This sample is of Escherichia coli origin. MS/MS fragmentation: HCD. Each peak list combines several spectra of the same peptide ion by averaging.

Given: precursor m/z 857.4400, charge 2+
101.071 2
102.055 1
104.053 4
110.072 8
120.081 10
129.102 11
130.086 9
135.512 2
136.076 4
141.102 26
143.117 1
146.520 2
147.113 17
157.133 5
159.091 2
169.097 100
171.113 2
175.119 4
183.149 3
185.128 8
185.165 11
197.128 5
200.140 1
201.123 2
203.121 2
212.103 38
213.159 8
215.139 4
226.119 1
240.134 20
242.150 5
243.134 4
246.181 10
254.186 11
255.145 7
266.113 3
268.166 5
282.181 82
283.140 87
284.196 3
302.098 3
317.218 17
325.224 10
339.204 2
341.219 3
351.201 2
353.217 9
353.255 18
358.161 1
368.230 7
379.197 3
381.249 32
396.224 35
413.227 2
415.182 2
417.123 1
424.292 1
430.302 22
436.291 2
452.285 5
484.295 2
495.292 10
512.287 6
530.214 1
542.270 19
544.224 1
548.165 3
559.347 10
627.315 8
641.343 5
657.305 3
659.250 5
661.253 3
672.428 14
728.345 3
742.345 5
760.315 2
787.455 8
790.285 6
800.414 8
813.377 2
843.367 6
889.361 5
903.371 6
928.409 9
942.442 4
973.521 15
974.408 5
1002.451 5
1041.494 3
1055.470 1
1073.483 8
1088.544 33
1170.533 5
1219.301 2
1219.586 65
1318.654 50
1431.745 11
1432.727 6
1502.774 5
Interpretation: (+43.01)-APAIVMDDADLELAVK [likely, 80%] or (+43.01)-APAIVMDDADIELAVK [long shot, 20%]
Peak assignments (top candidate): 147.113 y1, 246.181 y2, 317.218 y3, 430.302 y4, 559.347 y5, 672.428 y6, 787.455 y7, 973.521 y9, 1088.544 y10, 1219.586 y11, 1318.654 y12, 1431.745 y13, 1502.774 y14, 800.414 y15++, 212.103 b2, 283.140 b3, 396.224 b4, 495.292 b5, 129.102 y1-H2O, 130.086 y1-NH3, 255.145 a3, 368.230 a4, 141.102 internal PA-CO, 143.117 internal AV-CO, 157.133 internal AI-CO, 169.097 internal PA, 171.113 internal AV, 185.128 internal AI, 185.165 internal IV-CO, 213.159 internal IV, 215.139 internal LE-CO, 243.134 internal LE, 282.181 internal PAI, 284.196 internal AIV, 302.098 internal DDA, 358.161 internal DLE, 381.249 internal PAIV, 415.182 internal DADL, 417.123 internal DDAD, 512.287 internal PAIVM, 627.315 internal PAIVMD, 102.055 imm(E), 104.053 imm(M), 1432.727 y13 13C